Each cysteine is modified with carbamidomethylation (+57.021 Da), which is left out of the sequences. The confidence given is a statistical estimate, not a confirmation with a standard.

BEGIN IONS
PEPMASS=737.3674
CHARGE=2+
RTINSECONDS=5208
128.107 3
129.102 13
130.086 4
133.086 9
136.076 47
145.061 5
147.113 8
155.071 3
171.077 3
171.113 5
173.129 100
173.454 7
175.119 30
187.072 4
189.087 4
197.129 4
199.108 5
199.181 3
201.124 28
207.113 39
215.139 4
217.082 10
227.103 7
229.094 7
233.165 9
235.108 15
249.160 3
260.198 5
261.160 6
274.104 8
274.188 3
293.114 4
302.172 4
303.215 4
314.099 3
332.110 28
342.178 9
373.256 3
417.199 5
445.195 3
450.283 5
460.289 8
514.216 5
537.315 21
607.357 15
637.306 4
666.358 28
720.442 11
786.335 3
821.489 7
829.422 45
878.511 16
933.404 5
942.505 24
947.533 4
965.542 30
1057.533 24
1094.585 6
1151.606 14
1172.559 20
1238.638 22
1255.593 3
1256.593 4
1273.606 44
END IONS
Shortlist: {"SITDDLYESFKR": "very strong"}
Modified residues: none | Chemical formula: C65H100N16O23 | Precursor error: +3.7 ppm | Species: Fusobacterium nucleatum | Observed mass: 1472.720 Da | Stretches of unproven order: S1-I2
Assigned peaks: 136.076: immonium Y, 173.129: a2+, 175.119: y1+, 189.087: int(TD-CO), 197.129: int(IT-H2O), 201.124: b2+, 207.113: int(SF-CO), 215.139: int(IT), 217.082: int(TD), 235.108: int(SF), 293.114: int(YE), 302.172: b3+, 303.215: y2+, 314.099: int(TDD-H2O), 332.110: int(TDD), 417.199: b4+, 445.195: int(ITDD), 450.283: y3+, 514.216: b5-H2O+, 537.315: y4+, 637.306: y10++, 666.358: y5+, 829.422: y6+, 942.505: y7+, 1057.533: y8+, 1172.559: y9+, 1255.593: y10-H2O+, 1256.593: y10-H2O+ isotope, 1273.606: y10+

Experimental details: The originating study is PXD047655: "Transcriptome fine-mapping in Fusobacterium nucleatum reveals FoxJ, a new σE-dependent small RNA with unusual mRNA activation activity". Derived from Fusobacterium nucleatum subsp. nucleatum ATCC 23726. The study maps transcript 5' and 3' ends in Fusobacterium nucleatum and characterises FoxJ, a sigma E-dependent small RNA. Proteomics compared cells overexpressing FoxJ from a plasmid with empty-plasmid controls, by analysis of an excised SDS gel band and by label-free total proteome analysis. Sample conditions: strain: ATCC 23726; material: cells; genome: NZ_CP028109.1. The enzyme used for digestion was trypsin. MS2 spectra: HCD, acquired on Orbitrap Fusion.